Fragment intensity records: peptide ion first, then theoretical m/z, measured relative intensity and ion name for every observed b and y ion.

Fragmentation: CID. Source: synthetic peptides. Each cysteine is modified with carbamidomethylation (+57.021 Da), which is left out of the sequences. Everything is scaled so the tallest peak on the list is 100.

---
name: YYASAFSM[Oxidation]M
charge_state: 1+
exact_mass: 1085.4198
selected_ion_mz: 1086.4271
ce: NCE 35
peak_mz: [327.13, 384.13, 398.17, 485.20, 531.19, 556.24, 602.23, 689.26, 703.31, 760.30, 790.34, 923.36, 937.38]
abundance: [2, 28, 10, 6, 79, 24, 46, 69, 97, 85, 53, 11, 100]
annotation: ["b2+", "y3+", "b3+", "b4+", "y4+", "b5+", "y5+", "y6+", "b6+", "y7+", "b7+", "y8+", "b8+"]

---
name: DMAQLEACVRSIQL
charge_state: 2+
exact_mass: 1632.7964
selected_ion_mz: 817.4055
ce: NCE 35
peak_mz: [247.07, 260.16, 318.11, 373.24, 438.24, 446.17, 460.28, 538.28, 559.25, 587.77, 594.82, 616.38, 631.29, 658.85, 687.83, 688.30, 694.37, 715.45, 751.86, 759.33, 759.89, 875.48, 919.36, 946.51, 1018.43, 1075.56, 1174.53, 1188.64, 1261.57, 1316.70, 1374.65, 1387.74, 1502.71]
abundance: [2, 14, 3, 4, 1, 7, 7, 2, 13, 10, 3, 65, 16, 7, 45, 34, 11, 19, 100, 19, 16, 28, 12, 35, 33, 26, 23, 14, 11, 2, 70, 1, 1]
annotation: ["b2+", "y2+", "b3+", "y3+", "y7++", "b4+", "y4+", "y9++", "b5+", "b10++", "y10++", "y5+", "b11++", "y11++", "b12++", "b6+", "y12++", "y6+", "b13++", "b7+", "y13++", "y7+", "b8+", "y8+", "b9+", "y9+", "b10+", "y10+", "b11+", "y11+", "b12+", "y12+", "b13+"]

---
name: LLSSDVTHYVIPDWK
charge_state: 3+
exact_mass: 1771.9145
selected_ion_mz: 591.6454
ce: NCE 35
peak_mz: [227.18, 314.21, 329.68, 333.19, 379.22, 401.24, 427.22, 448.22, 508.76, 516.27, 529.28, 545.27, 558.29, 579.80, 614.83, 615.33, 629.33, 658.36, 663.36, 686.85, 720.87, 730.36, 757.42, 773.88, 813.91, 830.42, 853.44, 920.49, 1016.50, 1057.55, 1115.57, 1158.59, 1228.66]
abundance: [9, 1, 1, 11, 1, 1, 1, 1, 1, 1, 1, 4, 3, 5, 3, 3, 2, 2, 1, 1, 1, 4, 2, 100, 1, 5, 1, 1, 1, 1, 2, 1, 1]
annotation: ["b2+", "b3+", "y5++", "y2+", "y6++", "b4+", "b8++", "y3+", "b9++", "b5+", "y8++", "y4+", "b10++", "y9++", "b11++", "b6+", "y10++", "y5+", "b12++", "y11++", "b13++", "y12++", "y6+", "y13++", "b14++", "y14++", "b8+", "y7+", "b9+", "y8+", "b10+", "y9+", "b11+"]